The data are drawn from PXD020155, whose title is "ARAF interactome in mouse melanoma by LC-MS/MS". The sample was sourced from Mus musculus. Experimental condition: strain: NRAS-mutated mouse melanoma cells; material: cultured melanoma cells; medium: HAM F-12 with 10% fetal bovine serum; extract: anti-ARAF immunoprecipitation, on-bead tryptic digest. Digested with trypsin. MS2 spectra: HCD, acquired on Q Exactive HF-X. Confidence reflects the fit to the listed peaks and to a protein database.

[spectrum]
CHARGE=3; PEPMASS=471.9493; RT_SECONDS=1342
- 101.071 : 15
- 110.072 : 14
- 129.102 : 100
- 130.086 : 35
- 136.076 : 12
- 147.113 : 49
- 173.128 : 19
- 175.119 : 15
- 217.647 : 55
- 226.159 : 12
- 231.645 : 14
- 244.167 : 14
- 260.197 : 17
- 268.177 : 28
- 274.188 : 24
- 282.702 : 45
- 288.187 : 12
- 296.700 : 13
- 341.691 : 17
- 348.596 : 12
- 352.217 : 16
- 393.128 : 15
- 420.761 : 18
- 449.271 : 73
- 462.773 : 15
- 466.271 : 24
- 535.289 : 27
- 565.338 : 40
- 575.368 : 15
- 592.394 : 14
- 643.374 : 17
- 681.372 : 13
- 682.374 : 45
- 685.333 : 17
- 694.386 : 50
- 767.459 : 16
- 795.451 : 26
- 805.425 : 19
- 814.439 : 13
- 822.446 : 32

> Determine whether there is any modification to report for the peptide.
No modifications to list.

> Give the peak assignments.
- immonium Q, 101.071
- y1-H2O, 129.102
- y1-NH3, 130.086
- immonium Y, 136.076
- y1, 147.113
- b4-NH3 2+, 231.645
- b2-NH3, 268.177
- b5-NH3 2+, 288.187
- b5 2+, 296.700
- b6-NH3 2+, 352.217
- prec-NH3 3+, 466.271
- y4, 565.338
- b5-NH3, 575.368
- b5, 592.394
- y10 2+, 643.374
- y5, 694.386
- y6-NH3, 805.425
- y6, 822.446

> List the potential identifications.
KRPPLQEYVRK [very high, 99%]

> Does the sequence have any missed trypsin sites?
2, namely after K1 and R10.

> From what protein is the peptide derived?
Regulator of nonsense transcripts 2 (Upf2, A2AT37), residues 765 to 775.

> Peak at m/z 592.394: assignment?
What appears at m/z 592.394 is b5, namely the first 5 residues (KRPPL), charge 1+.

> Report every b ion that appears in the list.
b5.